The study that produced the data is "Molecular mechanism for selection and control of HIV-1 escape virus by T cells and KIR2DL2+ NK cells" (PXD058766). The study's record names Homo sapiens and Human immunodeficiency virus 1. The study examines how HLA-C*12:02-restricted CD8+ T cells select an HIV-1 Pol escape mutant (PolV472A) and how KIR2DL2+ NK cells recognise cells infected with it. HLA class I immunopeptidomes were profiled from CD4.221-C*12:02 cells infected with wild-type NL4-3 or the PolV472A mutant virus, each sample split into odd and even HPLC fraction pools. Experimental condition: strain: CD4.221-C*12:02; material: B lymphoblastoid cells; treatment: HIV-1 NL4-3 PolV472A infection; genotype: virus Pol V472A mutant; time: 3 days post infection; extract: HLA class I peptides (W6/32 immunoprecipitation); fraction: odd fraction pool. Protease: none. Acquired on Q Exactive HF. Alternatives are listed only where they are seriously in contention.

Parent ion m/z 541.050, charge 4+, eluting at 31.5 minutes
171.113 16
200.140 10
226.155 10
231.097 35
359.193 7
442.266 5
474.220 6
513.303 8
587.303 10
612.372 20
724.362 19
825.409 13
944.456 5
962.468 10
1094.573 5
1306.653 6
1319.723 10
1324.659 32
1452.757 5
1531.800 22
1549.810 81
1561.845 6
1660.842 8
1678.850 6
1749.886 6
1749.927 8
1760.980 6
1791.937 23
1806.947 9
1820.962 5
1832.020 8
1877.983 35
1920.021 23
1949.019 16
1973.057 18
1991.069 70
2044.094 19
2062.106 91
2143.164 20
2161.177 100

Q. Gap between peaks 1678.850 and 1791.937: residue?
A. The gap amounts to 113.087; the matching residue is leucine or isoleucine (L/I) at residue mass 113.084.

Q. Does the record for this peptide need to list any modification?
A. No, nothing to report.

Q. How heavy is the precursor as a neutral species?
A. Computed: 2160.171 Da. Method: (m/z − 1.00728) × 4.

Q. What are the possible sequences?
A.
#1 VAAKLEPKSFKHTHIDKPD: 0.99

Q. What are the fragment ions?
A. 231.097: y2, 359.193: y3, 474.220: y4, 587.303: y5, 724.362: y6, 825.409: y7, 962.468: y8, 1324.659: y11, 1452.757: y12, 1549.810: y13, 1678.850: y14, 1791.937: y15, 1920.021: y16, 1991.069: y17, 2062.106: y18, 171.113: b2, 612.372: b6, 944.456: y8-H2O, 1306.653: y11-H2O, 1531.800: y13-H2O, 1660.842: y14-H2O, 1973.057: y17-H2O, 2044.094: y18-H2O, 2161.177: parent, 200.140: int AK, 226.155: int PK, 442.266: int AKLE

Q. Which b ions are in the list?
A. b2 and b6.

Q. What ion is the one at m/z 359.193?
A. The peak at m/z 359.193 is assigned to y3, which represents the last 3 residues (KPD), charge 1+.